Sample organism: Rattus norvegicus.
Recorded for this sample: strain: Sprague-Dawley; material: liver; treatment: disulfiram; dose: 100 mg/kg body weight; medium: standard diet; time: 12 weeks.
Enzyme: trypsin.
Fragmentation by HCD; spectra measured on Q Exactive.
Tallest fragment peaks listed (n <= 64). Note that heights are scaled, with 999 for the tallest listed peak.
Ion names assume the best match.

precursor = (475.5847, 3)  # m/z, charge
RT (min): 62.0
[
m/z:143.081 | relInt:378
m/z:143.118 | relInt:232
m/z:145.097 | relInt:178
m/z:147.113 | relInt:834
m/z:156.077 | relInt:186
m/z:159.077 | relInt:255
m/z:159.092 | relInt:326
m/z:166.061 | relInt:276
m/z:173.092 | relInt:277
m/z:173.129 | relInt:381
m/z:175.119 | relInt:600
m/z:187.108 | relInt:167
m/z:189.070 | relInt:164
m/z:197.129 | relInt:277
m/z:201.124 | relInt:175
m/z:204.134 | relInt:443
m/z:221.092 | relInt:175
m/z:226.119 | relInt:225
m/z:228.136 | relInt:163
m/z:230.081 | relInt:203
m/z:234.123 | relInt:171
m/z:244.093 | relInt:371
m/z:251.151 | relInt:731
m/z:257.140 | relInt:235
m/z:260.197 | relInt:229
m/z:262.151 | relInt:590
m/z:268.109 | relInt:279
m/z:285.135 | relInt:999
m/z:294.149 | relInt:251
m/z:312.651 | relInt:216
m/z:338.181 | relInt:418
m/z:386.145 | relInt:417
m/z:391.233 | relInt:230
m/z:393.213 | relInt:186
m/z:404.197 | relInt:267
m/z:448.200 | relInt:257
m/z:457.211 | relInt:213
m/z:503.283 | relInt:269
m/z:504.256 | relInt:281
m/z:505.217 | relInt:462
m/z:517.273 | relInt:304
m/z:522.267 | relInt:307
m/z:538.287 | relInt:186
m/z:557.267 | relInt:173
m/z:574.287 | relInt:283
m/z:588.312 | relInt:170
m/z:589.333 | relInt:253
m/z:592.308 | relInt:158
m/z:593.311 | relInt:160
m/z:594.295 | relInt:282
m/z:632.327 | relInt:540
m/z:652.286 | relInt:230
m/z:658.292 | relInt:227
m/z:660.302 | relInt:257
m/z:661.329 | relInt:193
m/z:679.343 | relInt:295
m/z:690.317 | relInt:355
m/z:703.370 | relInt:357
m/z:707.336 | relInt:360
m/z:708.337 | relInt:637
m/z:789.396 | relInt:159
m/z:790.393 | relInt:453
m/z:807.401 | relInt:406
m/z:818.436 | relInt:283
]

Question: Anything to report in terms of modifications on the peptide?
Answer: Modifications to report: none.

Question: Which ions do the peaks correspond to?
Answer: y1 +K = 147.113; y2 +L = 260.197; y4 +EN = 503.283; y5 +E = 632.327; y6 +A = 703.370; y7 +S = 790.393; b2 +LH = 251.151; b3 +S = 338.181; b5 +PS = 522.267; b5-H2O = 504.256

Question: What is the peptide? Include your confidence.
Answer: LHSPSLSAEENLK
How sure: 99%
Alternatives: -
Probably mixed in: FHYGFNSNYM[Oxidation]K (3+), giving b2 = 285.135; y2 = 294.149; b3 = 448.200; y3 = 457.211; b4 = 505.217; b5 = 652.286